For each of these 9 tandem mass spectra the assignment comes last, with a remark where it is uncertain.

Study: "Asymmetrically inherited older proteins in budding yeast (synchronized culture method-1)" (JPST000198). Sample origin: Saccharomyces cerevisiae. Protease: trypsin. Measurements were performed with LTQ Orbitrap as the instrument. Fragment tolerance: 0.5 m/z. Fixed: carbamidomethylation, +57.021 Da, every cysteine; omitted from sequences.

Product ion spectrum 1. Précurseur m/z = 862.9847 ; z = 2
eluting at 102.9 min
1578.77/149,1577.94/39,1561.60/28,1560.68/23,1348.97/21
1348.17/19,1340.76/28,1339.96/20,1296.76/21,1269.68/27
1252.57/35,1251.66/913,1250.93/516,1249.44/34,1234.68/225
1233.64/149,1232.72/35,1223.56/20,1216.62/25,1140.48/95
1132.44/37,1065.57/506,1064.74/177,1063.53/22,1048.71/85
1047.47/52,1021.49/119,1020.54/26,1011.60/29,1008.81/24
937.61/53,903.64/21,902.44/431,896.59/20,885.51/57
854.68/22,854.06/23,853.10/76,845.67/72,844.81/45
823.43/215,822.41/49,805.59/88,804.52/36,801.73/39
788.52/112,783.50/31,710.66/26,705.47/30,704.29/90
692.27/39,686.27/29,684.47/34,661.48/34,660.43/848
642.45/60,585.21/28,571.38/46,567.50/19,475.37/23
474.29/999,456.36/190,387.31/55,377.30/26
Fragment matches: none
Call: no confident match

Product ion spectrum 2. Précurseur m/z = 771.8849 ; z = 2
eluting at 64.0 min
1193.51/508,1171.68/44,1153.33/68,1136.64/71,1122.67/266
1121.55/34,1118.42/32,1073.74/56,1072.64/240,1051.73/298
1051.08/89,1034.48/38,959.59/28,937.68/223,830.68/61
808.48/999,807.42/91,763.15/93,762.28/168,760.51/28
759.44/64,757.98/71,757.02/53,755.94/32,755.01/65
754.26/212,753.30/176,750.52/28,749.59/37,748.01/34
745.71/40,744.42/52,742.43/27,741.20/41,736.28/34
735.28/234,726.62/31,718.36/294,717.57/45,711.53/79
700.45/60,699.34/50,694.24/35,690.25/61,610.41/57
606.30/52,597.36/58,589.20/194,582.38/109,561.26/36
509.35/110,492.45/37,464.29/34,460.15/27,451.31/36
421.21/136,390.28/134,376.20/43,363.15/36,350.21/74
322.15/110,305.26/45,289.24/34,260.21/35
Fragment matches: 509.35 is y4+, 610.41 is y5+ +T, 711.53 is y6+ +T, 808.48 is y7+ +P, 937.68 is y8+ +E, 1051.73 is y9+ +N, 1122.67 is y10+ +A, 1193.51 is y11+ +A, 597.36 is y11++, 350.21 is b2+ +WY, 421.21 is b3+ +A, 606.30 is b5+ +AN, 735.28 is b6+ +E, 589.20 is b5-NH3+, 718.36 is b6-NH3+, 322.15 is a2+, 464.29 is a4+, 736.28 is b6+ iso1
Call: WYAANEPTTLTNR[Label:13C(6)]
Certainty: 0.99
Modified residues: a heavy SILAC label on R13

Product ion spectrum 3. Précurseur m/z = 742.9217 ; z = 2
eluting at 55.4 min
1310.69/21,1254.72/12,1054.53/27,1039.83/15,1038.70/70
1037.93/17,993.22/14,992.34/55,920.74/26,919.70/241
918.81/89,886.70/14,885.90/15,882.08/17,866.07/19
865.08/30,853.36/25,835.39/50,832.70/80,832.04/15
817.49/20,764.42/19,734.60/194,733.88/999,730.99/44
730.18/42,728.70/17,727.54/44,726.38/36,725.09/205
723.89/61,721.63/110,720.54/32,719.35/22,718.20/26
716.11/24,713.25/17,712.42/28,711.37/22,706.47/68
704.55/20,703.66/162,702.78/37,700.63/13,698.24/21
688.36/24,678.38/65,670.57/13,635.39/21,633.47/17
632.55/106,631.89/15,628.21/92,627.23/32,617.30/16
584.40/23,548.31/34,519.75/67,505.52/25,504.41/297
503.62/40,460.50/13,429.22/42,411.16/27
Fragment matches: 504.41 is y4+, 1038.70 is y9+, 584.40 is y10++ +E, 628.21 is y11++ +S, 678.38 is y12++ +T, 429.22 is b4-H2O+, 733.88 is precursor-H2O++, 505.52 is y4+ iso1, 1039.83 is y9+ iso1
Call: ETSELSEAK[Label:13C(6)]PLIR[Label:13C(6)]
Certainty: 0.35
Competing matches: other, probability 0.65

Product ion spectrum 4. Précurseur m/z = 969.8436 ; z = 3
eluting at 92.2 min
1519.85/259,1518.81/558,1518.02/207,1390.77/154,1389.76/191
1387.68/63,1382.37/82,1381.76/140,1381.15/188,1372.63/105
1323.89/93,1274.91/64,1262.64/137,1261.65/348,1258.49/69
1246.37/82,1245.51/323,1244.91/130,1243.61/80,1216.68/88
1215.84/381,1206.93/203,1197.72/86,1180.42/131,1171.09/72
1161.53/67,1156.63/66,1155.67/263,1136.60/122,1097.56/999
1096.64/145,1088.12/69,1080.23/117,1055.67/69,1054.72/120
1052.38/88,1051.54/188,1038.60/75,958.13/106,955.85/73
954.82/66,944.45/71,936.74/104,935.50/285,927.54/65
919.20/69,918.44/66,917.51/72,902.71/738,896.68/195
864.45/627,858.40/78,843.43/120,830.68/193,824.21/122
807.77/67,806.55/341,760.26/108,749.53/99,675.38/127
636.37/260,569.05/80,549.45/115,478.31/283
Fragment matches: 478.31 is y4+, 636.37 is y6+ +SA, 749.53 is y7+ +I, 806.55 is y8+ +G, 935.50 is y9+ +E, 1245.51 is y24++, 830.68 is y24+++, 864.45 is y25+++ +T, 902.71 is y26+++ +D, 1080.23 is b21++, 1180.42 is b23++ +IS, 1215.84 is b24++ +A, 843.43 is b25+++ +P, 917.51 is y9-H2O+, 1171.09 is b23-H2O++, 549.45 is y5+ or b16+++, 1051.54 is b20++ or a11+, 1136.60 is b12+ or b22++
Call: SDDTPAK[Label:13C(6)]PSSSGMK[Label:13C(6)]PFLTLEGISAPLDK[Label:13C(6)]
Certainty: 0.90
Modified residues: a heavy SILAC label on K7, a heavy SILAC label on K14 and a heavy SILAC label on K28

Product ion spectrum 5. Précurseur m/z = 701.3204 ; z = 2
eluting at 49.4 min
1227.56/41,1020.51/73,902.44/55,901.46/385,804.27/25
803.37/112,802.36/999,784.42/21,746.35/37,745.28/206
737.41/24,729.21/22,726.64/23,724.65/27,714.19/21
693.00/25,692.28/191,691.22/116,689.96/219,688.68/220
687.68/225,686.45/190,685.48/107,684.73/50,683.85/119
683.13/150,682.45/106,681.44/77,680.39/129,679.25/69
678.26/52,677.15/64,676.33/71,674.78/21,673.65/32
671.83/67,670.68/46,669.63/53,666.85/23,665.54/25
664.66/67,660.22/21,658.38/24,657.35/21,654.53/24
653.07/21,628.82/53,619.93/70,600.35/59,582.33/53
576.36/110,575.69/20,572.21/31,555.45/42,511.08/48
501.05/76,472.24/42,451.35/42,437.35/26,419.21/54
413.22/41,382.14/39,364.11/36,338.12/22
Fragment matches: 419.21 is y3+ +THR[Label:13C(6)], 1020.51 is y9+, 382.14 is b3+ +YSM, 676.33 is y5-H2O+, 364.11 is b3-H2O+, 680.39 is a7+, 576.36 is b5-H2O+ or y10++, 692.28 is precursor-H2O++
Call: YSMLVGGCDTHR[Label:13C(6)]
Certainty: 0.30
Competing matches: other, probability 0.70

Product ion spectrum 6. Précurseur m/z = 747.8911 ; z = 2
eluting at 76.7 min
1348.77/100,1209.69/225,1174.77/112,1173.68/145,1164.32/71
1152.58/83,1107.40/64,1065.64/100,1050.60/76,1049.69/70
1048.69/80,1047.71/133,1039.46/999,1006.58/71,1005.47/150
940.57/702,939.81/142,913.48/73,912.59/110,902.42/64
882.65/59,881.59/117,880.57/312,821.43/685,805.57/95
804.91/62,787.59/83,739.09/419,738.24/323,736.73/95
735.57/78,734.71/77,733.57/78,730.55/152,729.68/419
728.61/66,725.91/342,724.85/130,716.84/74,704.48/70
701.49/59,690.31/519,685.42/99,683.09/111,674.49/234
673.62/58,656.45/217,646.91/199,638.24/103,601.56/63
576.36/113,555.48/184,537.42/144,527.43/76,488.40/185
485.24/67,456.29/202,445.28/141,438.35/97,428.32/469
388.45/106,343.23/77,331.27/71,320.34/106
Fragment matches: 940.57 is y9+, 1039.46 is y10+ +V, 1152.58 is y11+ +I, 1209.69 is y12+ +G, 704.48 is y14++ +PT, 343.23 is b4+, 456.29 is b5+ +I, 555.48 is b6+ +V, 320.34 is y3-NH3+, 438.35 is b5-H2O+, 537.42 is b6-H2O+, 428.32 is a5+, 527.43 is a6+, 739.09 is precursor-H2O++
Call: SPTGIVLMNMGGPSK[Label:13C(6)]
Certainty: 0.50
Competing matches: other, probability 0.50

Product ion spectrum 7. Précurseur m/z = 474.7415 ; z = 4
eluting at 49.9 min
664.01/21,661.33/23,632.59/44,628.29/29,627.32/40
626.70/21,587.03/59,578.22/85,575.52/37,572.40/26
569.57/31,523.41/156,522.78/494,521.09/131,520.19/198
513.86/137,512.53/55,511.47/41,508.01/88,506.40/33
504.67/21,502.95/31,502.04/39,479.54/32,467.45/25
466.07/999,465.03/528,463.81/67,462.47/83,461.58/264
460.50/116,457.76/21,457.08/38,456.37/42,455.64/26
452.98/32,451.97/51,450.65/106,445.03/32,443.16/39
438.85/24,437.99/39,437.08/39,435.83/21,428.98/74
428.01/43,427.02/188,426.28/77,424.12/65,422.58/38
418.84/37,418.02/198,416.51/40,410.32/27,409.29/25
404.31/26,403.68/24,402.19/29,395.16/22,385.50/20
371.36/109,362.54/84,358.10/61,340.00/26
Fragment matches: 522.78 is y10++, 358.10 is b3+ +YGH, 627.32 is b6+ +PDG, 513.86 is y15+++ or y10-H2O++
Call: YGHPDGPQSTSHGIALPR[Label:13C(6)]
Certainty: 0.99
Modified residues: a heavy SILAC label on R18

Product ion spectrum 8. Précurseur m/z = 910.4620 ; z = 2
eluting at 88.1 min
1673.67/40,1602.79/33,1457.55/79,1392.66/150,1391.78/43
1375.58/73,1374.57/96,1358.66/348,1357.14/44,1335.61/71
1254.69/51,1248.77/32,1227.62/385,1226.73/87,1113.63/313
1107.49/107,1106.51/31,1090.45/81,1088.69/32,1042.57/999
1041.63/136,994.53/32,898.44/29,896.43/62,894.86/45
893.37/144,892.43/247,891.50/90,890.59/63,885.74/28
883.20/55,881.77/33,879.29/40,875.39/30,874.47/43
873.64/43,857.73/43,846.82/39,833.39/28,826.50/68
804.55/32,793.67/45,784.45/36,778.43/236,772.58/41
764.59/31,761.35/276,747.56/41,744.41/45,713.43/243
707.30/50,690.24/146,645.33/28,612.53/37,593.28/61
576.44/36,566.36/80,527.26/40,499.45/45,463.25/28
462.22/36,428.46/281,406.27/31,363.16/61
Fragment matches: 1042.57 is y9+, 1113.63 is y10+ +A, 1227.62 is y11+ +N, 1358.66 is y12+ +M, 363.16 is b3+ +YAQ, 462.22 is b4+ +V, 593.28 is b5+ +M, 707.30 is b6+ +N, 778.43 is b7+ +A, 875.39 is b8+ +P, 1248.77 is b11+ +LIF, 690.24 is b6-NH3+, 761.35 is b7-NH3+, 1391.78 is b12-NH3+
Call: YAQVMNAPLIFCSTAK[Label:13C(6)]
Certainty: 0.99
Modified residues: a heavy SILAC label on K16

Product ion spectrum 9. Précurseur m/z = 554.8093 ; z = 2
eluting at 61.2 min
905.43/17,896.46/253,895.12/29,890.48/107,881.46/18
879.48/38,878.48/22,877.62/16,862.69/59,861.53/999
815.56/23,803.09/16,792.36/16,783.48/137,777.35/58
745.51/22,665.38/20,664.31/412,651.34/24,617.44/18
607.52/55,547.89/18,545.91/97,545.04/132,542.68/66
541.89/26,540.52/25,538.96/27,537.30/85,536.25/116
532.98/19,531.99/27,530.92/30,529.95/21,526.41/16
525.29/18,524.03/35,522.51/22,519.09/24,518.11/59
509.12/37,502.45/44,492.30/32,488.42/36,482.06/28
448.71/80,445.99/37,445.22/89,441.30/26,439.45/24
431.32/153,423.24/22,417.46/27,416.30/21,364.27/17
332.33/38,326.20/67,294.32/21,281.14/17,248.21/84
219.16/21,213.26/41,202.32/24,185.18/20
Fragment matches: 441.30 is y4+, 783.48 is y8+, 896.46 is y9+ +I, 448.71 is y9++, 213.26 is b2+ +IV, 326.20 is b3+ +I, 439.45 is b4+ +L, 423.24 is y4-H2O+, 878.48 is y9-H2O+, 879.48 is y9-NH3+, 185.18 is a2+
Call: IVILGDGACGK[Label:13C(6)]
Certainty: 0.20
Competing matches: LVIIGDGACGK[Label:13C(6)], probability 0.20; other, probability 0.60
The sequence fits with Ile and with Leu.